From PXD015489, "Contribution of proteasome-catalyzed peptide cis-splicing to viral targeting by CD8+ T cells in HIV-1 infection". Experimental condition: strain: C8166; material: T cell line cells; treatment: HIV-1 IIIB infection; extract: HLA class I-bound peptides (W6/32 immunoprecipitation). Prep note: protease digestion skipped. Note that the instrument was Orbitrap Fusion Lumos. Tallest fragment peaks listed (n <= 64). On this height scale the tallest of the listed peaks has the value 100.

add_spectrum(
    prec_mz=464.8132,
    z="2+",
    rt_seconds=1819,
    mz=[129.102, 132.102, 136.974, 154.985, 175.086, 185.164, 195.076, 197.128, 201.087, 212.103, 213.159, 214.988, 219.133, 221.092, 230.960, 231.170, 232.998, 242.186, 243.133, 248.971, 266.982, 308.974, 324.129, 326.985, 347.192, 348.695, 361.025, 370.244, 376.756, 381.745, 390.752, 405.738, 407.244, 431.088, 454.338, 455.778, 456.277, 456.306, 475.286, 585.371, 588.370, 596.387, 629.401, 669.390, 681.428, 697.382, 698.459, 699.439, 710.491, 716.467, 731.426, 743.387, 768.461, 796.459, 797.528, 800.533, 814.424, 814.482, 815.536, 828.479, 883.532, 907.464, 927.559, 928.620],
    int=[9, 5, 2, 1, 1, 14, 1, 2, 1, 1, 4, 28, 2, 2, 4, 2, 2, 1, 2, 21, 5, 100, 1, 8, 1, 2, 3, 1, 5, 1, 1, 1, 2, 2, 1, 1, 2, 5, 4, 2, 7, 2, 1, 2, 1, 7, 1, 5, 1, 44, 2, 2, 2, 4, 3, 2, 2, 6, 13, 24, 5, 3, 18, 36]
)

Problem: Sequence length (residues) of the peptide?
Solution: 8 residues in total.

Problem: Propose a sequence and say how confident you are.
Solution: LVKIKQSL
Estimated probability: 99%

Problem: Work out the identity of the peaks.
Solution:
132.102  y1+
185.164  a2+
213.159  b2+
219.133  y2+
347.192  y3+
370.244  int. IKQ
390.752  b7-NH3++
454.338  b4+
475.286  y4+
588.370  y5+
698.459  y6-H2O+
699.439  y6-NH3+
710.491  b6+
716.467  y6+
797.528  b7+
815.536  y7+
928.620  precursor+

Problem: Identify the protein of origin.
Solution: Intraflagellar transport protein 57 homolog (IFT57, Q9NWB7), residues 373 to 380.

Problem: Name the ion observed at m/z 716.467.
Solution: The ion observed at m/z 716.467 is y6+. It represents the last 6 residues (KIKQSL), charge 1+.

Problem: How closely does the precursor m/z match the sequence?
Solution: Computed m/z 464.8131, giving +0.2 ppm error.